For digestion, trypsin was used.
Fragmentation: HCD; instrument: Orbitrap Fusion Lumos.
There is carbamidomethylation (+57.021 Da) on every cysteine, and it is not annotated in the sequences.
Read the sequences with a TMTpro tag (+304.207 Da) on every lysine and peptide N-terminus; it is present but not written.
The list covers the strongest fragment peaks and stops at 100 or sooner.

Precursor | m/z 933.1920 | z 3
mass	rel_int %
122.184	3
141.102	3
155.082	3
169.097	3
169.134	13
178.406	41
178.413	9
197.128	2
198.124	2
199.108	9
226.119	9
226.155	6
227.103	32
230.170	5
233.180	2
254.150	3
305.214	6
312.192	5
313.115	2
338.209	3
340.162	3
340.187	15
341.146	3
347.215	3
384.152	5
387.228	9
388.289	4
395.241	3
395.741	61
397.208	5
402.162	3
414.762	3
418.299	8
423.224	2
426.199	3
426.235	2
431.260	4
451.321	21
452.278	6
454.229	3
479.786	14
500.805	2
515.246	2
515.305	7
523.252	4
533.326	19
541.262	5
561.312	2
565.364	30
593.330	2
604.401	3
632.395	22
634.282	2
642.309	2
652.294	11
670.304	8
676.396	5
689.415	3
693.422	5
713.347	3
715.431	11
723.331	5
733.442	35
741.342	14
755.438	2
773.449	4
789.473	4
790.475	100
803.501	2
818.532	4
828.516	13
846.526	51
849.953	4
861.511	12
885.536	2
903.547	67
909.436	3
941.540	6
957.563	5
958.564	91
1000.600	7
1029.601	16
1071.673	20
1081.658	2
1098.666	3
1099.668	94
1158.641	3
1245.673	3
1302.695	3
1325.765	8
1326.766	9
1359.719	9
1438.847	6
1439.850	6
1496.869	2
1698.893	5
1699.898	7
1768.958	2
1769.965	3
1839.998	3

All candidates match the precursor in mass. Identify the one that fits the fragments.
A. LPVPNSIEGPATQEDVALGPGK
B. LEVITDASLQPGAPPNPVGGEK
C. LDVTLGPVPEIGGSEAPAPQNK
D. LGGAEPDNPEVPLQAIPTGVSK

The answer is LDVTLGPVPEIGGSEAPAPQNK, option C. Ion types: b and y; matched: 3 for A, 2 for B, 30 for C and 2 for D.

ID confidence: 99%
Ion assignments: 141.10 = int AP-CO | 155.08 = int GP | 169.10 = int AP | 169.13 = int PV-CO | 197.13 = int PV | 198.12 = int PQ-CO | 199.11 = int PE-CO | 226.12 = int PQ | 227.10 = int PE | 254.15 = int GPV | 305.21 = intact tag | 340.16 = int PQN | 340.19 = int PEI | 347.22 = y3(2+) | 387.23 = y4-NH3(2+) | 395.74 = y4(2+) | 397.21 = int PEIG | 418.30 = b1 | 423.22 = int PVPE | 431.26 = y5(2+) | 451.32 = y1 | 454.23 = int PEIGG | 479.79 = y6(2+) | 515.31 = y7(2+) | 533.33 = b2 | 541.26 = int PEIGGS | 565.36 = y2 | 593.33 = int PVPEIG | 604.40 = a3 | 632.40 = b3 | 676.40 = y3-NH3 | 693.42 = y3 | 715.43 = b4-H2O | 733.44 = b4 | 773.45 = y4-NH3 | 790.48 = y4 | 818.53 = a5 | 828.52 = b5-H2O | 846.53 = b5 | 849.95 = y14(2+) | 861.51 = y5 | 885.54 = b6-H2O | 903.55 = b6 | 941.54 = y6-NH3 | 958.56 = y6 | 1000.60 = b7 | 1029.60 = y7 | 1071.67 = a8 | 1081.66 = b8-H2O | 1099.67 = b8 | 1158.64 = y8 | 1245.67 = y9 | 1302.70 = y10 | 1325.77 = b10 | 1326.77 = b10 M+1 | 1359.72 = y11 | 1438.85 = b11 | 1439.85 = b11 M+1 | 1698.89 = y14 | 1699.90 = y14 M+1 | 1768.96 = b15 | 1769.97 = b15 M+1 | 1840.00 = b16